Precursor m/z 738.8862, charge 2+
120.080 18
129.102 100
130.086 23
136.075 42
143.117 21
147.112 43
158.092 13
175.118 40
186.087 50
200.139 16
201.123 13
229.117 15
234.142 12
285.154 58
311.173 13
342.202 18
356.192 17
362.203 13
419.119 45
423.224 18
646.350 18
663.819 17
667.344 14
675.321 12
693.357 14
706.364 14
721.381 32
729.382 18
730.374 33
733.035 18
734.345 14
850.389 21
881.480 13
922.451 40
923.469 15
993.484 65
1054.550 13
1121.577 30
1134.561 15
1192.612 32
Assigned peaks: y1 +K (147.112); y3 +FE (423.224); y8 (922.451); y9 +A (993.484); y10 +K (1121.577); y11 +A (1192.612); y12++ +V (646.350); b2 +AN (186.087); b3 +V (285.154); b4 +A (356.192); b11 (1054.550); y1-H2O (129.102); y1-NH3 (130.086); y6-H2O (734.345); a2 (158.092); p-NH3++ (730.374); internal AK (200.139); imm. F (120.080)
Potential peptides: {"ANVAKAGLVDDFEK": "secure"}
Calculated mass: 1475.7620 Da; Precursor error: -2.8 ppm; Share of listed intensity explained: 58%; Bonds covered: 7 of 13; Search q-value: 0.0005; Taxon: Homo sapiens; Neutral mass: 1475.758 Da; Order taken from the database: A1-N2, G7-D11, F12-E13

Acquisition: The sample originates from Homo sapiens. Digestion of the proteins employed trypsin. The spectra come from Orbitrap Fusion Lumos, and fragmentation was by HCD.